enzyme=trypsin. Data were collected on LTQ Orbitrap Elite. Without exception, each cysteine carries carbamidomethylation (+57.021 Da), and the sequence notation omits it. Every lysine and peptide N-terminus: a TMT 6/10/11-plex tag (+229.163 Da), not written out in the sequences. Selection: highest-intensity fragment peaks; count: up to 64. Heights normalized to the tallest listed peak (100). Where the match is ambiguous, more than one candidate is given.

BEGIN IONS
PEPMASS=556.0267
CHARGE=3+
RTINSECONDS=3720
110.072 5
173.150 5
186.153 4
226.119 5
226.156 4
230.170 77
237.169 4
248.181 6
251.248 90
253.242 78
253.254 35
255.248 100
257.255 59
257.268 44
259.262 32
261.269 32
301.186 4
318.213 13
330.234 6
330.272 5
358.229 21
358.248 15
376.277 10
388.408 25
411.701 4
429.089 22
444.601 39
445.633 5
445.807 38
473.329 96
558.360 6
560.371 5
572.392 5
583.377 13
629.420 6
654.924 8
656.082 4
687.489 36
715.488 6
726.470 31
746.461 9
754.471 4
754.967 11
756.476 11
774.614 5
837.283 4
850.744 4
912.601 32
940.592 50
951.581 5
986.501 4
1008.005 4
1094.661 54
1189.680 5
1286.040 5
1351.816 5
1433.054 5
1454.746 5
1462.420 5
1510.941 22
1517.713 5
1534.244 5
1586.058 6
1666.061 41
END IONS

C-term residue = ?
Lysine, written K.

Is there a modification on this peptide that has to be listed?
Nope.

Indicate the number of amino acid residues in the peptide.
The peptide is 9 residues long.

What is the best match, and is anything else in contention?
QKPQPGVPK [confident, 99%]

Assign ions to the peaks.
tag ion = 230.170, y2++ = 237.169, a1 = 330.234, b1 = 358.229, b2++ = 358.248, y1 = 376.277, y2 = 473.329, y3 = 572.392, KPQ internal = 583.377, y4 = 629.420, y8++ = 654.924, a2 = 687.489, b2 = 715.488, y5 = 726.470, a4 = 912.601, b4 = 940.592, y7 = 951.581, b6 = 1094.661, precursor = 1666.061

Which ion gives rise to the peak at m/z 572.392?
m/z 572.392 is assigned as y3, that is, the last 3 residues (VPK), charge 1+.